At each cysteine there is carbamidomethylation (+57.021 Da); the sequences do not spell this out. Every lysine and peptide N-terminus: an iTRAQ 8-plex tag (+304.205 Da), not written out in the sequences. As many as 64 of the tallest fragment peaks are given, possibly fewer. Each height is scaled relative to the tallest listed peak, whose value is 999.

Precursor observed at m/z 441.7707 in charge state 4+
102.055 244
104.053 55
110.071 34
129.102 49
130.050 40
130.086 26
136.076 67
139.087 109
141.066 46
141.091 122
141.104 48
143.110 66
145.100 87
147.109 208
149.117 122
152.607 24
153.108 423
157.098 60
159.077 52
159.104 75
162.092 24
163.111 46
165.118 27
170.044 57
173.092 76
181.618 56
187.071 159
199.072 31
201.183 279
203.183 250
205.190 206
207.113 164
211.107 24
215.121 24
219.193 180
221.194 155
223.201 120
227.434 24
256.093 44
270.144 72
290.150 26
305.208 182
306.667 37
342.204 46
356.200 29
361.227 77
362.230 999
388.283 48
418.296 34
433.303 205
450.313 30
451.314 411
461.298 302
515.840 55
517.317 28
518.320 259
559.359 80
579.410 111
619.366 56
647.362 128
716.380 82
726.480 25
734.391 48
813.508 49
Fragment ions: y1 +K at 451.314, y3(2+) +FK at 515.840, y4(2+) +S at 559.359, b1 +G at 362.230, b2 +V at 461.298, b3 +G at 518.320, b4 +E at 647.362, b5 +S at 734.391, b5-18 at 716.380, a2 at 433.303, a4 at 619.366, imm. E at 102.055, tag ion at 305.208
Peptide matches:
  GVGESFKK (0.99)
Molecular formula: C59[13C]21H134N19[15N]3O21
Theoretical neutral mass: 1763.0709 Da
Mass error: -9.8 ppm
Matched intensity: 42%
Cleavages seen: 6 of 7
Order not shown by the fragments: F6-K7

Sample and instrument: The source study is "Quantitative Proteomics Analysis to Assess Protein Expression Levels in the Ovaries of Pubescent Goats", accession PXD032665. The material is from Capra hircus. Sample details: strain: Anhui white goat; material: ovary; itraq mix: prepubertal and pubertal ovaries. Digestion was done with trypsin. Tandem mass spectra were obtained on Q Exactive HF.